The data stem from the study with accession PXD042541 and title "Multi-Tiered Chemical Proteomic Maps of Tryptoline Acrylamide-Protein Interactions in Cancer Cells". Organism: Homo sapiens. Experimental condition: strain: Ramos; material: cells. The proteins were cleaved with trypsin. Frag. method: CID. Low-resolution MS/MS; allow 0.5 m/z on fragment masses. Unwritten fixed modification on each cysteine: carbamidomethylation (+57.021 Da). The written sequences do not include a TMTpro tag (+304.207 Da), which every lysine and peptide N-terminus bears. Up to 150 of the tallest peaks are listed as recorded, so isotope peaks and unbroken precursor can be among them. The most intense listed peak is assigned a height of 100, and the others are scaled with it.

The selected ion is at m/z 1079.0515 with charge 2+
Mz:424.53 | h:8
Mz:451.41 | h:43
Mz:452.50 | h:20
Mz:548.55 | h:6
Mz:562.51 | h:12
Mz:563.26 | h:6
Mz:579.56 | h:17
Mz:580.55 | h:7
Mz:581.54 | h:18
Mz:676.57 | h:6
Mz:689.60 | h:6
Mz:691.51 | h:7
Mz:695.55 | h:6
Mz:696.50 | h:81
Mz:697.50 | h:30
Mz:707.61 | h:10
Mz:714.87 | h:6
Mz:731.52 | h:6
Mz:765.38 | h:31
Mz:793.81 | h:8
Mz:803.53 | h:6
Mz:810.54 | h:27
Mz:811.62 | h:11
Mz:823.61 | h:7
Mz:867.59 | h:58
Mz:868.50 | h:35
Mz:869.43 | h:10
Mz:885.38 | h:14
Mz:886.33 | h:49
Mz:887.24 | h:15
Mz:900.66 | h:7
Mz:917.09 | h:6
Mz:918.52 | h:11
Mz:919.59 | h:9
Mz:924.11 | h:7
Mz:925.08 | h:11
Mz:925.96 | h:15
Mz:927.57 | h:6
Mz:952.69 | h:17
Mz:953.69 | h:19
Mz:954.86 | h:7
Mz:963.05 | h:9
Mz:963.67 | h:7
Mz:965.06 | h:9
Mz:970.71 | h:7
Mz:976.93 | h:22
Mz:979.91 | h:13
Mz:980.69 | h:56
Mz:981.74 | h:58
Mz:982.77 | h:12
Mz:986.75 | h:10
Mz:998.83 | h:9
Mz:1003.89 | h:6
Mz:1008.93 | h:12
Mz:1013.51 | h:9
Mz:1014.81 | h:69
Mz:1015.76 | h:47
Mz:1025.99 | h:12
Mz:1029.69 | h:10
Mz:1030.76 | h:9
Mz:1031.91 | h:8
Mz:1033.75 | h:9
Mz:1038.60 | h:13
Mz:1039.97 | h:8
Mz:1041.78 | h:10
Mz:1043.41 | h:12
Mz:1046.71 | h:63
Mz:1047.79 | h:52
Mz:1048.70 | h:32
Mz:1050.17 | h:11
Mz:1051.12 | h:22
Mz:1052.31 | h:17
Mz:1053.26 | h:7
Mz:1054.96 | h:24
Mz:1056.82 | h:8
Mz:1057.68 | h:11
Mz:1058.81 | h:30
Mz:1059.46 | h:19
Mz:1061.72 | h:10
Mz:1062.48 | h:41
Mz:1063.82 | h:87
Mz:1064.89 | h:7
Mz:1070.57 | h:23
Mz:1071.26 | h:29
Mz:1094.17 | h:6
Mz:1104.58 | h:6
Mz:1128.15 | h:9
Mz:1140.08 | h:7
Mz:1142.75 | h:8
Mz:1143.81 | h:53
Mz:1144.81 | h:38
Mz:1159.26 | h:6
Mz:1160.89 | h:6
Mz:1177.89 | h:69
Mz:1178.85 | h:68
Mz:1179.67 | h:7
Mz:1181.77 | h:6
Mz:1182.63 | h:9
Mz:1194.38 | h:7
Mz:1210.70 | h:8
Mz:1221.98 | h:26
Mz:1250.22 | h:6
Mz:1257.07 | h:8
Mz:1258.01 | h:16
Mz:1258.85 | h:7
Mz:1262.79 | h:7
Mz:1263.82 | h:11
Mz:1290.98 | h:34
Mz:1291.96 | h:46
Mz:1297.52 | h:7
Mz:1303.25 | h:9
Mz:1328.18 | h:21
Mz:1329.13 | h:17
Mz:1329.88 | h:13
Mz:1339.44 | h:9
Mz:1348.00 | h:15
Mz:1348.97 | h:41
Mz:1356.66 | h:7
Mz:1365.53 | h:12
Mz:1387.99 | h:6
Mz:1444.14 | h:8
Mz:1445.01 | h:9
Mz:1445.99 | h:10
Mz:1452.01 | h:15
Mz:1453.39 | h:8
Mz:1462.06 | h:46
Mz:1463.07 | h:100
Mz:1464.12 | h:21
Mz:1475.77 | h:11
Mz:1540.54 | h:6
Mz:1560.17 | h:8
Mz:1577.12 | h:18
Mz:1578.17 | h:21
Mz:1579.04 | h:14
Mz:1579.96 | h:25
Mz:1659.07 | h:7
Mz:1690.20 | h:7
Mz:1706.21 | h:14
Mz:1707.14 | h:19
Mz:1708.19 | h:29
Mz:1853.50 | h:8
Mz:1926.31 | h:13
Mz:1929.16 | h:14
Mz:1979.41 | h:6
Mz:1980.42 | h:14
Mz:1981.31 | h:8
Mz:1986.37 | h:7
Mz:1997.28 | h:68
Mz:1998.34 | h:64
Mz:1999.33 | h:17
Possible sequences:
  FEDNGIYFCQQK 0.99
Modified residues: only the fixed ones; Monoisotopic mass: 2156.0858 Da; Mass error: +1.2 ppm; Explained intensity: 30%; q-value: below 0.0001; Protein match: B-cell antigen receptor complex-associated protein beta chain (CD79B, P40259); Residues: 114-125; Taxon: Homo sapiens; Observed mass: 2156.088 Da; Order not shown by the fragments: F8-C9
Identified fragments:
ion	m/z
a1	424.53
y1	451.41
y2-17	562.51
y2	579.56
y2+i	580.55
b2	581.54
y3-18	689.60
b3	696.50
b3+i	697.50
y3	707.61
y9^2	731.52
b4	810.54
b4+i	811.62
b5 or y4	867.59
b6-17	963.67
b6	980.69
y5	1014.81
y5+i	1015.76
b7	1143.81
b7+i	1144.81
y6-17	1160.89
y6	1177.89
a8	1262.79
y7	1290.98
y8	1348.00
y9-17	1445.01
y9	1462.06
y10	1577.12
y10+i	1578.17
y11	1706.21
b11	1707.14